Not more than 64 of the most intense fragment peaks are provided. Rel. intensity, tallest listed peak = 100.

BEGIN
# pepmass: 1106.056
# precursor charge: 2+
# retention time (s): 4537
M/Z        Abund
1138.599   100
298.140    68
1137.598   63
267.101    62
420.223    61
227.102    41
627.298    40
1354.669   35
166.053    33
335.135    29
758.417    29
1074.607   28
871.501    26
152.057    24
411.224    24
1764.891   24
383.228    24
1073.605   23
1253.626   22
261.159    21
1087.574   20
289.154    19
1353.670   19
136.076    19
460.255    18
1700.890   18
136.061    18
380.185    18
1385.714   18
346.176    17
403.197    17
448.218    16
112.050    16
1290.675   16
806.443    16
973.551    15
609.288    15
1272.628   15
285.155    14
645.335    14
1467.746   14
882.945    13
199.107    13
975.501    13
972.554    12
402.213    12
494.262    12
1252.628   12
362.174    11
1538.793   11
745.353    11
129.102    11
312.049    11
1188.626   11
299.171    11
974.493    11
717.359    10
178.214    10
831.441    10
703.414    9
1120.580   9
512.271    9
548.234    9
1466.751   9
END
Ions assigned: 166.053 [y1]; 267.101 [y2]; 380.185 [y3]; 806.443 [y7]; 1137.598 [y10]; 1252.628 [y11]; 1353.670 [y12]; 1466.751 [y13]; 285.155 [b4]; 448.218 [b5]; 745.353 [b8]; 362.174 [y3-H2O]; 1073.605 [y10-CH4SO]; 1120.580 [y10-NH3]; 1188.626 [y11-CH4SO]; 420.223 [a5]; 717.359 [a8]; 298.140 [int PEA]; 299.171 [int GQI]; 411.224 [int PEAI]; 460.255 [int PAYK]; 512.271 [int PEAIT]; 627.298 [int PEAITD]; 645.335 [int PAYKGQ]; 136.076 [Y immonium]; 1074.607 [y10-CH4SO isotope]; 1467.746 [y13 isotope]
Proposed sequence: GLGGYPEAITDPAYKGQILTM[Oxidation] (near certain, 99%)
Elemental formula: C99H155N23O32S | Bond coverage: 10 of 20 | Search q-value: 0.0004 | Source protein: Carbamoyl-phosphate synthase [ammonia], mitochondrial (CPS1, P31327) | Observed mass: 2210.097 Da | Residues the ladder does not order: G1-G4, P6-A8, P12-Y14, K15-I18

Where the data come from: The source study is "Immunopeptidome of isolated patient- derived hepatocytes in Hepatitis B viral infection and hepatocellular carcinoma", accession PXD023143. The sample is from Homo sapiens. Sample details: extract: HLA-I bound peptides (immunoprecipitation). Which protease was used? None; the peptides were measured undigested. Spectra were acquired by HCD fragmentation; the instrument was Orbitrap Fusion Lumos.